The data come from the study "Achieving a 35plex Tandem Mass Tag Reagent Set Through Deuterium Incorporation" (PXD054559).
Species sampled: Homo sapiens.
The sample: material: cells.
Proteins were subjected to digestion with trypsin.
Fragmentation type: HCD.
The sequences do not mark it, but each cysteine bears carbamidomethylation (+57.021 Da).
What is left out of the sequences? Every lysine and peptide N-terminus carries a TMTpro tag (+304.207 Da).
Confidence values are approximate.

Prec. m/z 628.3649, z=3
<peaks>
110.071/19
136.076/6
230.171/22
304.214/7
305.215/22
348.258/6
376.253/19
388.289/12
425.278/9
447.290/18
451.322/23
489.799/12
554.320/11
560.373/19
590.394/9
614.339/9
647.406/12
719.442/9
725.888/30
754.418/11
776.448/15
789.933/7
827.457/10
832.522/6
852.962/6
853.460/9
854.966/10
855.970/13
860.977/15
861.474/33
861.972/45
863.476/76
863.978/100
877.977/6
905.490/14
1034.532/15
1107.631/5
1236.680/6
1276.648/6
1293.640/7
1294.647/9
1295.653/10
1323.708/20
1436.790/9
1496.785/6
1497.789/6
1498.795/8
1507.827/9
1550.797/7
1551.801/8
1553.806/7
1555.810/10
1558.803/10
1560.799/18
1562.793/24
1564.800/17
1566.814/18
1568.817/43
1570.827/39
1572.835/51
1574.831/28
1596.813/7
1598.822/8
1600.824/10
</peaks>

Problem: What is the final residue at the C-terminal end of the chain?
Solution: Lysine, i.e. K.

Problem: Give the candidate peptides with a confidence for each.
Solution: AALSEEELERK
Conf.: confident, 99%

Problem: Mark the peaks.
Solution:
y(2) 2+: 304.214
intact tag: 305.215
a(1): 348.258
b(1): 376.253
y(4) 2+: 425.278
b(2): 447.290
y(1): 451.322
y(5) 2+: 489.799
y(6) 2+: 554.320
b(3): 560.373
y(2)-NH3: 590.394
b(4): 647.406
y(3)-NH3: 719.442
y(10) 2+: 754.418
b(5): 776.448
y(4)-NH3: 832.522
b(6): 905.490
b(7): 1034.532
y(6): 1107.631
y(7): 1236.680
y(8): 1323.708
y(9): 1436.790
y(10): 1507.827

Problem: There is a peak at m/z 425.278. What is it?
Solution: The peak at m/z 425.278 is the ion y(4) 2+, which here means the last 4 residues (LERK), charge 2+.